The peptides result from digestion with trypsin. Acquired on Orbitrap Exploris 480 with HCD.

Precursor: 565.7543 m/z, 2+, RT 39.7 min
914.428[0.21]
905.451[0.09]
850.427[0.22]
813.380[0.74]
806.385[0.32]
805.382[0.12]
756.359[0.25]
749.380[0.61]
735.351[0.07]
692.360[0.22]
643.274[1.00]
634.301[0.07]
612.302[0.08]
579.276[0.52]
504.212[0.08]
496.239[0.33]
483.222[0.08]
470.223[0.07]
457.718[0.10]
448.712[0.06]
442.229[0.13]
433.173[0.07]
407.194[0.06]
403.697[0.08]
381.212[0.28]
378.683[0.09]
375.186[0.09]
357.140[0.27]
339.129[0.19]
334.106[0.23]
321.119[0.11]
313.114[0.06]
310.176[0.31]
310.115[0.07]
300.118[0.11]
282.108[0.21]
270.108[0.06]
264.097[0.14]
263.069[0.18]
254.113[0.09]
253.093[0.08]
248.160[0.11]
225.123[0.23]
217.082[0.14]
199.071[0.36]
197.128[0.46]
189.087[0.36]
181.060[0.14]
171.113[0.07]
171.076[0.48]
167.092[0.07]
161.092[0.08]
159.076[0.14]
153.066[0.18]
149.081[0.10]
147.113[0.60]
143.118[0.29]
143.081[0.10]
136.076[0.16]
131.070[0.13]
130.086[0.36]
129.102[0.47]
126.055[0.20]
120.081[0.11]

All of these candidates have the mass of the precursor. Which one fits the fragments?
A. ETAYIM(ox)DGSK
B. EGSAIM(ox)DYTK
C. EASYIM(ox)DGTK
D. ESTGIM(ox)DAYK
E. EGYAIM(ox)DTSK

D fits best. Matched fragment ions of the b and y series: 1 for A, 2 for B, 2 for C, 12 for D and 1 for E.

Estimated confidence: 99%
Peak labels:
147.113,y1
310.176,y2
381.212,y3
496.239,y4
643.274,y5
756.359,y6
378.683,y6++
813.380,y7
407.194,y7++
914.428,y8
457.718,y8++
217.082,b2
129.102,y1-H2O
130.086,y1-NH3
579.276,y5-CH4SO
692.360,y6-CH4SO
749.380,y7-CH4SO
850.427,y8-CH4SO
448.712,y8-H2O++
199.071,b2-H2O
300.118,b3-H2O
357.140,b4-H2O
470.223,b5-H2O
189.087,a2
143.118,internal-GI-CO
159.076,internal-TG
171.113,internal-GI
263.069,internal-M(ox)D
334.106,internal-M(ox)DA
433.173,internal-GIM(ox)D
136.076,imm Y